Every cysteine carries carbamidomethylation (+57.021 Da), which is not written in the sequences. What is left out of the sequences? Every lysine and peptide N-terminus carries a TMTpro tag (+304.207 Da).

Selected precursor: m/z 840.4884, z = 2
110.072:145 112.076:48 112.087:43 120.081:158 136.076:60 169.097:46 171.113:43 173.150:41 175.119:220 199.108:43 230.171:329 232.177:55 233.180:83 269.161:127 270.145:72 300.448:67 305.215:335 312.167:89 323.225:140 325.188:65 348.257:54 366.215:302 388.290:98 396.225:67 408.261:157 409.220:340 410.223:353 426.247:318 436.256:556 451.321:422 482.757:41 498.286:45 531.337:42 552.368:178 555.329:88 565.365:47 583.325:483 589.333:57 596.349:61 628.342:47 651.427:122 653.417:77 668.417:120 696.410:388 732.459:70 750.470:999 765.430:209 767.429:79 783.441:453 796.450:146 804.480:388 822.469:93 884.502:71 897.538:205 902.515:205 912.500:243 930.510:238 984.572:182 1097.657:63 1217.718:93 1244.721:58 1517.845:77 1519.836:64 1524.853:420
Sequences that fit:
- MFLSFPTTK | almost certain
Modifications: only the fixed ones
Chemical formula: C67[13C]14H128N12[15N]4O19S
Error: +0.5 ppm
Explained intensity: 54%
Bonds covered: 8 of 8
Precursor neutral mass: 1678.962 Da
Residues whose order the peaks leave open: none
Explained peaks: 120.081 = Imm-F | 171.113 = internal PT-CO | 199.108 = internal PT | 305.215 = cleaved tag | 408.261 = a1 | 436.256 = b1 | 451.321 = y1 | 552.368 = y2 | 555.329 = a2 | 583.325 = b2 | 653.417 = y3 | 668.417 = a3 | 696.410 = b3 | 732.459 = y4-H2O | 750.470 = y4 | 765.430 = b4-H2O | 783.441 = b4 | 897.538 = y5 | 902.515 = a5 | 912.500 = b5-H2O | 930.510 = b5 | 984.572 = y6 | 1097.657 = y7 | 1244.721 = y8

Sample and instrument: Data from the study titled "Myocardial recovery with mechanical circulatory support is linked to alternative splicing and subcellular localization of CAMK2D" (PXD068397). The sample was sourced from Homo sapiens. Protein cleavage by trypsin. Tandem mass spectra were obtained on Q Exactive HF-X. The software merged each recognised isotope cluster into one peak at charge 1.